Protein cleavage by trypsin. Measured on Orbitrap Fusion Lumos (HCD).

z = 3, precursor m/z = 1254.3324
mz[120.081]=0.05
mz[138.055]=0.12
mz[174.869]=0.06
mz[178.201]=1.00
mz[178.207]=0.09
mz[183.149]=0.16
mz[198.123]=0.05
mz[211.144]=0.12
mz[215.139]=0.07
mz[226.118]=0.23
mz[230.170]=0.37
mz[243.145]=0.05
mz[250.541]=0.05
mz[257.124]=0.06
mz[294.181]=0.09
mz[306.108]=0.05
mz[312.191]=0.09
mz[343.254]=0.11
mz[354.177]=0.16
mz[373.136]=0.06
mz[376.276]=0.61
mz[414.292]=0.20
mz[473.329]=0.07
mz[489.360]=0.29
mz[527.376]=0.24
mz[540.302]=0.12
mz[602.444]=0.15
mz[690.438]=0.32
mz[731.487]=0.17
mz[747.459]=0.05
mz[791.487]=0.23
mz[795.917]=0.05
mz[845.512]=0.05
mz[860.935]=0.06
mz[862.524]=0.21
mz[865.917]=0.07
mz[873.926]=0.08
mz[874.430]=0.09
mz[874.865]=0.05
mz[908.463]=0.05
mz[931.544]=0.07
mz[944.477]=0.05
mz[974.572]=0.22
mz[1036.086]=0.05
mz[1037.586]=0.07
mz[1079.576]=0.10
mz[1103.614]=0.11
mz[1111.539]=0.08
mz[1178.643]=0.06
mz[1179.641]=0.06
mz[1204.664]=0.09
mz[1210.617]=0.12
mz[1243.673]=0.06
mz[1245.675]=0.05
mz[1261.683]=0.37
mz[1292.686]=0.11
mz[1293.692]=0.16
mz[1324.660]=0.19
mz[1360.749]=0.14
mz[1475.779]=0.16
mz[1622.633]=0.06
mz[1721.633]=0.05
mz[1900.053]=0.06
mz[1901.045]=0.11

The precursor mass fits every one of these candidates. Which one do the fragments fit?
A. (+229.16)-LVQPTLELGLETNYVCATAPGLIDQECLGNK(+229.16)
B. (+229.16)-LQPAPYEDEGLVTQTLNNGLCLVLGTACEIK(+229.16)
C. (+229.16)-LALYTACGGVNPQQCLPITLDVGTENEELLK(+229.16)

C, that is, (+229.16)-LALYTACGGVNPQQCLPITLDVGTENEELLK(+229.16).

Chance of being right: 99%
What each peak is: {"LP-CO internal": 183.149, "PQ-CO internal": 198.123, "LP internal": 211.144, "IT internal": 215.139, "PQ internal": 226.118, "cleaved tag": 230.170, "QQ internal": 257.124, "PIT-H2O internal": 294.181, "PIT internal": 312.191, "b1": 343.254, "PQQ internal": 354.177, "ENE internal": 373.136, "y1": 376.276, "b2": 414.292, "y2": 489.360, "b3": 527.376, "PITLD internal": 540.302, "y3": 602.444, "b4": 690.438, "y4": 731.487, "b5": 791.487, "b6": 862.524, "y6": 974.572, "b9": 1079.576, "y7": 1103.614, "b10": 1178.643, "b10 isotope": 1179.641, "y8": 1204.664, "y9-H2O": 1243.673, "y9": 1261.683, "b11": 1292.686, "b11 isotope": 1293.692, "y10": 1360.749, "y11": 1475.779, "y15": 1900.053, "y15 isotope": 1901.045}